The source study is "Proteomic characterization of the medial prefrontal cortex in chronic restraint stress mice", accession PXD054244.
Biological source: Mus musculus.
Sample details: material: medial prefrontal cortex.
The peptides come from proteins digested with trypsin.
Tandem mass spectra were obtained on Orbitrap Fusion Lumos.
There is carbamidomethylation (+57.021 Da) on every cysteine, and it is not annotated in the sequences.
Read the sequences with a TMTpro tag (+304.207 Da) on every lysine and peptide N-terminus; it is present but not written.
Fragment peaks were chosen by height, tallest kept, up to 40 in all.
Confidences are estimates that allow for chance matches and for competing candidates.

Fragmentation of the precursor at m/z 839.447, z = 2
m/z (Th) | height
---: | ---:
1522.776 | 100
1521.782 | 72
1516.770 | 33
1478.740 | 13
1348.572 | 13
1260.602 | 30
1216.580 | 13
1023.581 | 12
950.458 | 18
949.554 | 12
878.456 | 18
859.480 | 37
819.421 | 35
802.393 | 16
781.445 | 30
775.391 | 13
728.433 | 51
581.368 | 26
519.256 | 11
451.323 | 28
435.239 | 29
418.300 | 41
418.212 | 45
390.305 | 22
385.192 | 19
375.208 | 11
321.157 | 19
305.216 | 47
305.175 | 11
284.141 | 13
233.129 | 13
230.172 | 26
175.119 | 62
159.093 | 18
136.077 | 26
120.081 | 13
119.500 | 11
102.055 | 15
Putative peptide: IYFMPWTPYR - 0.99
Theoretical neutral mass: 1676.8710 Da | Share of listed intensity explained: 56% | Backbone bonds with an ion: 6 of 9 | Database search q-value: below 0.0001 | Organism: Mus musculus
What each peak is: 120.081 = imm F, 136.077 = imm Y, 159.093 = imm W, 175.119 = y1, 284.141 = int. PW, 305.216 = intact tag, 321.157 = y2-NH3, 385.192 = int. PWT, 390.305 = a1, 418.212 = y3-NH3, 418.300 = b1, 435.239 = y3, 519.256 = y4-NH3, 581.368 = b2, 728.433 = b3, 802.393 = y6-NH3, 819.421 = y6, 859.480 = b4, 950.458 = y7, 1260.602 = y9